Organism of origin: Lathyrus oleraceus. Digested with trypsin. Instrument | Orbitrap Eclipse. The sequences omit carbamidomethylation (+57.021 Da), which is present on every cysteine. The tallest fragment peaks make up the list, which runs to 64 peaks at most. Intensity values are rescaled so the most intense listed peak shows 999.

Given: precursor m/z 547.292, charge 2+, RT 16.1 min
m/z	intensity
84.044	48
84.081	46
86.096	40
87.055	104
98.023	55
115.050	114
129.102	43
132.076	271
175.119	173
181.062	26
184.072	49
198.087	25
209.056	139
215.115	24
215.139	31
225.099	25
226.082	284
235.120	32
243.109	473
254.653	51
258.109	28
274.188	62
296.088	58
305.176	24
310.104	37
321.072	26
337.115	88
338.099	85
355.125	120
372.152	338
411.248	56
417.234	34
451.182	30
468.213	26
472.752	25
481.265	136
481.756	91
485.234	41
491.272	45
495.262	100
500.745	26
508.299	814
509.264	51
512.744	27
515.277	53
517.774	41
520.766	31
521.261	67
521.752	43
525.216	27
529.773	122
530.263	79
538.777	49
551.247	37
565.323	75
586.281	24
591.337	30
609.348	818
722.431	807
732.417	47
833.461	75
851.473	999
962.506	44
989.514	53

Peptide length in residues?
Number of residues: 9.

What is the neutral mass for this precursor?
Evaluating 2 × (m/z − 1.00728) gives 1092.569 Da.

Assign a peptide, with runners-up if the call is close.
{"NQEITPHVR": "99%"}

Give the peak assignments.
E-H2O immonium = 84.044, L/I immonium = 86.096, a1 = 87.055, y1 = 175.119, a2 = 215.115, internal IT = 215.139, b2-H2O = 225.099, b2-NH3 = 226.082, internal PH = 235.120, b2 = 243.109, y4++ = 254.653, internal QE = 258.109, y2 = 274.188, y5++ = 305.176, b3-NH3 = 355.125, b3 = 372.152, y3 = 411.248, y7-H2O++ = 417.234, b4-NH3 = 468.213, y8-H2O++ = 481.265, y8-NH3++ = 481.756, b4 = 485.234, y4-NH3 = 491.272, y4 = 508.299, prec-NH3++ = 538.777, b5 = 586.281, y5-H2O = 591.337, y5 = 609.348, y6 = 722.431, y7-H2O = 833.461, y7 = 851.473, y8-NH3 = 962.506